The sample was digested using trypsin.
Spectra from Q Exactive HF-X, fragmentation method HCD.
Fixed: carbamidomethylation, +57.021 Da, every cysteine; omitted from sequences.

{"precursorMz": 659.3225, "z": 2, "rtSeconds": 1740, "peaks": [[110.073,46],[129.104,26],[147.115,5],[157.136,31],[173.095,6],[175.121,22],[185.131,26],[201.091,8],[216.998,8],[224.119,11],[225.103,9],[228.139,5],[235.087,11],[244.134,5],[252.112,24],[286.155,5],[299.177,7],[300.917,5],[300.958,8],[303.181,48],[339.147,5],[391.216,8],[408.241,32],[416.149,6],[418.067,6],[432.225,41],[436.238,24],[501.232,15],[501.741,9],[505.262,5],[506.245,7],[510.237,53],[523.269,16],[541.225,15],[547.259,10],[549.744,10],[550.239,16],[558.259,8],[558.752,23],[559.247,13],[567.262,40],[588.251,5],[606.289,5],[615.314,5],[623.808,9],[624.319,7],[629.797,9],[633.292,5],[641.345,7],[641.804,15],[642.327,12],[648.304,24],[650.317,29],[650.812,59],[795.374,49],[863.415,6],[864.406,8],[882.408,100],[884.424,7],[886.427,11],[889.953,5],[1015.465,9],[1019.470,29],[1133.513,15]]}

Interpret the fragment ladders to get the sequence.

The precursor at m/z 659.3225, charge 2+, has a neutral mass of 1316.630 Da.

y ladder as read from the C-terminus, with water plus a proton (19.018) as the base:
y1 175.121: +156.103 = R
y2 303.181: +128.060 = Q
y3 432.225: +129.044 = E
y4 547.259: +115.034 = D
y5 648.304: +101.045 = T
y6 795.374: +147.070 = F
y7 882.408: +87.034 = S
y8 1019.470: +137.062 = H
y9 1133.513: +114.043 = N
Taking the last y ion from MH+ leaves 184.12 = tentatively A + L/I, order unknown

The b-ion series, read from the N-terminus, with a start of 1.007 (one proton):
b2 185.131: +184.124 = tentatively A + L/I, order unknown
b3 299.177: +114.046 = N
b4 436.238: +137.061 = H
b5 523.269: +87.031 = S
b 1015.465: +492.196 = unidentified residues
Spacing between the final b ion and MH+ minus water: 284.16 = tentatively Q + R, order unknown

That gives [gap 184.124]NHSFTDEQR; these steps do not settle the rest.

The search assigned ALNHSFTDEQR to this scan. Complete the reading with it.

184.124 Da is AL, whose residues add up to 184.121.
The whole peptide comes to 1316.611 Da, against 1316.630 measured.

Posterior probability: 99%
Annotated peaks:
* 882.41 = y7
* 650.81 = parent-NH3(2+)
* 510.24 = y8(2+)
* 795.37 = y6
* 303.18 = y2
* 110.07 = immonium H
* 432.23 = y3
* 567.26 = y9(2+)
* 408.24 = a4
* 157.14 = a2
* 650.32 = parent-H2O(2+)
* 1019.47 = y8
* 185.13 = b2
* 252.11 = internal-NH
* 436.24 = b4
* 648.30 = y5
* 558.75 = y9-NH3(2+)
* 175.12 = y1
* 523.27 = b5
* 501.23 = y8-H2O(2+)
* 1133.51 = y9
* 224.12 = internal-NH-CO
* 547.26 = y4
* 1015.47 = b9
* 225.10 = internal-HS
* 623.81 = y10(2+)
* 558.26 = y9-H2O(2+)
* 299.18 = b3
* 506.25 = b5-NH3
* 228.14 = internal-LN
* 505.26 = b5-H2O
* 286.16 = y2-NH3
* 339.15 = internal-NHS